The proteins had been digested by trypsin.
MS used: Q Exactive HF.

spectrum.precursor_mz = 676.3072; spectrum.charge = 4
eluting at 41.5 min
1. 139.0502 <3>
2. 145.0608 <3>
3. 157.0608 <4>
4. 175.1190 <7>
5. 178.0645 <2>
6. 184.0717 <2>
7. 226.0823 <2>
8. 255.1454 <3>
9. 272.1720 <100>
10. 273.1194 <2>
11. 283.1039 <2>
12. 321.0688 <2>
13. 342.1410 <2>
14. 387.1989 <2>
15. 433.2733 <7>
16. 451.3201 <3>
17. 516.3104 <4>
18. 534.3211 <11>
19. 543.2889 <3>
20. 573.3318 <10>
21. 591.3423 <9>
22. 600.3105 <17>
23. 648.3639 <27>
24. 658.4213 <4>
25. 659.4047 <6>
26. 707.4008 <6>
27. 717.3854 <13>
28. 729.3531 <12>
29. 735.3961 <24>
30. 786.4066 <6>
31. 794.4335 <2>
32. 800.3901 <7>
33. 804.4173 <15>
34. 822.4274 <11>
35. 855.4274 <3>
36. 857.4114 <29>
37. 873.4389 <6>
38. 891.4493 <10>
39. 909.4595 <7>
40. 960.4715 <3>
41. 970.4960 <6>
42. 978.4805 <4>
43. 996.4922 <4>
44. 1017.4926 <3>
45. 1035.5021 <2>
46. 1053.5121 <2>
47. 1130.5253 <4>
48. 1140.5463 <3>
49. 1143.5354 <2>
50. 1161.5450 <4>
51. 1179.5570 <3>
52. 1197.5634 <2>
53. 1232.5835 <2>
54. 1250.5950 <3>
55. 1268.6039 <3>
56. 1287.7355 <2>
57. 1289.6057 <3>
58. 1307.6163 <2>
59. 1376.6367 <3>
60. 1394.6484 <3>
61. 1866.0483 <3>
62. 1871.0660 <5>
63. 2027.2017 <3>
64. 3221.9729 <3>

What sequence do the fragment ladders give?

The precursor at m/z 676.3072 with charge 4+ has a neutral mass of 2701.200 Da.

y-ion ladder, read starting at the C-terminus, from H2O plus a proton (19.018):
y1 175.1190: +156.1012 = R
y2 272.1720: +97.0530 = P
y3 387.1989: +115.0269 = D
y? 543.2889: +156.0900 = a gap, perhaps R, or G + V
y? 600.3105: +57.0216 = G
y? 729.3531: +129.0426 = E
y? 800.3901: +71.0370 = A
y? 857.4114: +57.0213 = G
y? 970.4960: +113.0846 = L/I
y? 1130.5253: +160.0293 = C(+57.02)
MH+ minus the last y ion: 1571.68 = a gap that this step does not resolve

b ions: N-terminus first, starting mass one proton (1.007):
b? 433.2733: +432.2660 = a gap, perhaps Q, or A + G, after taking off the terminal +304.21
b? 534.3211: +101.0478 = T
b? 591.3423: +57.0212 = G
b? 648.3639: +57.0216 = G
b? 735.3961: +87.0322 = S
b? 822.4274: +87.0313 = S
b? 909.4595: +87.0321 = S
b? 996.4922: +87.0327 = S
b? 1053.5121: +57.0199 = G
b? 1140.5463: +87.0342 = S
b? 1197.5634: +57.0171 = G
b? 1268.6039: +71.0405 = A

The complement of y 1130.5253 lies 304.09 from b 1268.6039: a gap that this step does not resolve

Putting the steps together: [432.2660]TGGSSSSGSGA[304.09]C(+57.02)LGAEG[156.0900]DPR. This is not a full sequence. I and L are not distinguished.

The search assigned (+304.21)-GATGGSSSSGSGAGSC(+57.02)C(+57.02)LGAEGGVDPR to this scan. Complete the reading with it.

432.2660: (+304.21)-GA, 432.266 by calculation
304.09: GSC(+57.02), 304.084 by calculation
156.0900: GV, 156.090 by calculation
Peptide mass: 2701.199 Da (calculated).

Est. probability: 99%
Fragment matches: y1 at 175.1190 | y2 at 272.1720 | y3 at 387.1989 | y5 at 543.2889 | y6 at 600.3105 | y7 at 729.3531 | y8 at 800.3901 | y9 at 857.4114 | y10 at 970.4960 | y11 at 1130.5253 | b2 at 433.2733 | b3 at 534.3211 | b4 at 591.3423 | b5 at 648.3639 | b6 at 735.3961 | b7 at 822.4274 | b8 at 909.4595 | b9 at 996.4922 | b10 at 1053.5121 | b11 at 1140.5463 | b12 at 1197.5634 | b13 at 1268.6039 | y2-NH3 at 255.1454 | b3-H2O at 516.3104 | b4-H2O at 573.3318 | b6-H2O at 717.3854 | b7-H2O at 804.4173 | b8-H2O at 891.4493 | b9-H2O at 978.4805 | b10-H2O at 1035.5021 | b12-H2O at 1179.5570 | b13-H2O at 1250.5950 | b14-H2O at 1307.6163 | b15-H2O at 1394.6484 | a6 at 707.4008 | a7 at 794.4335 | GS internal at 145.0608 | GSGA internal at 273.1194 | C(+57.02)C(+57.02) internal at 321.0688